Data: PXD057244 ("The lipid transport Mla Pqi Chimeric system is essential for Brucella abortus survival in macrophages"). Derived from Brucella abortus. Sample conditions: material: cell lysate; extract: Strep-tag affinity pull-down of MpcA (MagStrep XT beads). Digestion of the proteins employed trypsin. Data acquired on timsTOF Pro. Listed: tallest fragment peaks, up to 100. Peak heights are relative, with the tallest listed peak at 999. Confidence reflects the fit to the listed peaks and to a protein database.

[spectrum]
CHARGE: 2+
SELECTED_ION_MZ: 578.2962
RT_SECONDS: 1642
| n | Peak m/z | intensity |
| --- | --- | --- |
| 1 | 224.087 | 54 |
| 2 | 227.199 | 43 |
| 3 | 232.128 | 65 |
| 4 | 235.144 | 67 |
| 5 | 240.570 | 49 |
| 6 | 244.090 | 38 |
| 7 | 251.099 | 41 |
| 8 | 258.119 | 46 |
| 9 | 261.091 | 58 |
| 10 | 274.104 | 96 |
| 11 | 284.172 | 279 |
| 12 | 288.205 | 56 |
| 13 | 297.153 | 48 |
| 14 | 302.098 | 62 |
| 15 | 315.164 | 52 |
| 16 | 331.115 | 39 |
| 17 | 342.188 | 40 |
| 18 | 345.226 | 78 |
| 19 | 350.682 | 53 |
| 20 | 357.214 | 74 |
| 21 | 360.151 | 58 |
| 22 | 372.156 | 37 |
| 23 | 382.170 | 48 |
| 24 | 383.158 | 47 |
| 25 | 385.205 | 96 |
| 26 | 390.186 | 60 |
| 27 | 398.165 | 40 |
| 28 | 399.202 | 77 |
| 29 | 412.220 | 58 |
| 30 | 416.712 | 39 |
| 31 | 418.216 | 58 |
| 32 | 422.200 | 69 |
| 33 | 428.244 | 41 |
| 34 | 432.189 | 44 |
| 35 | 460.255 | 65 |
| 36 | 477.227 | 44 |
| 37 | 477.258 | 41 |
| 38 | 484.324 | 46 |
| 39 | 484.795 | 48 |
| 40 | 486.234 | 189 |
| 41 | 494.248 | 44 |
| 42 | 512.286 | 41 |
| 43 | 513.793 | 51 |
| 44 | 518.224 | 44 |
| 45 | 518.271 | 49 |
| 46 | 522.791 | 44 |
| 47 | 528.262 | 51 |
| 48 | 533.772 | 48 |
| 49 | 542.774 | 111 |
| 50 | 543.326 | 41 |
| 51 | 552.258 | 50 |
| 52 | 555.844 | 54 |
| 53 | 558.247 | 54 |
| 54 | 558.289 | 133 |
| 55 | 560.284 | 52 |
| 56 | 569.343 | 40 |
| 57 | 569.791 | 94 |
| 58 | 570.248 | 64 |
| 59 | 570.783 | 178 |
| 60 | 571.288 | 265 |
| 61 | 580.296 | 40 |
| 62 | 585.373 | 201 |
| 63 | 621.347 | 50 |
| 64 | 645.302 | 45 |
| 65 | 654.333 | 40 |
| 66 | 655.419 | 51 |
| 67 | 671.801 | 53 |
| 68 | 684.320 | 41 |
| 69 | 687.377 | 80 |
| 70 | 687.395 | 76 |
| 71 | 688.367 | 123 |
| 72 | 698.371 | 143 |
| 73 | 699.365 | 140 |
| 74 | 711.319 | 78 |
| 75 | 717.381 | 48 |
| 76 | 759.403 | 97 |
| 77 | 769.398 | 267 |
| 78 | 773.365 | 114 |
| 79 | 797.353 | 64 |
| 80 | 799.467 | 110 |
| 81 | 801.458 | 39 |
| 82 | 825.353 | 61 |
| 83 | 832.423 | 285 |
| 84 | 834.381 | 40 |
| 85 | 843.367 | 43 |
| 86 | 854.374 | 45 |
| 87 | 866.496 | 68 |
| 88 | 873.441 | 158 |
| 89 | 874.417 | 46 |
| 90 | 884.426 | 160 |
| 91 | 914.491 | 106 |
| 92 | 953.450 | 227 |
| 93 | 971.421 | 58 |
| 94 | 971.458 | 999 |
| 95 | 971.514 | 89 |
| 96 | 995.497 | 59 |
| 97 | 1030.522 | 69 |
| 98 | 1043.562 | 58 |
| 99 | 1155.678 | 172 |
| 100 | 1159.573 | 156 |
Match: AISDAWLDHK (confidence 0.99)
Modified residues: none; Theoretical neutral mass: 1154.5720 Da; Mass error: +5.0 ppm; Intensity explained: 34%; Cleavages seen: 8 of 9; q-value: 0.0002; Source protein: Hypothetical membrane protein (BruAb2_0639, Q577Y4); Neutral mass: 1154.578 Da
Peak identities:
* 274.104 = internal-SDA
* 284.172 = y2
* 382.170 = y3-NH3
* 385.205 = y6++
* 399.202 = y3
* 477.227 = y8-H2O++
* 486.234 = y8++
* 512.286 = y4
* 533.772 = y9-H2O++
* 542.774 = y9++
* 552.258 = internal-WLDH
* 569.791 = p-NH3++
* 698.371 = y5
* 769.398 = y6
* 884.426 = y7
* 953.450 = y8-H2O
* 971.458 = y8
Probably mixed in: EKVDVTLPVR (2+), giving b3 357.214, y4 484.324, y5 585.373, y7 799.467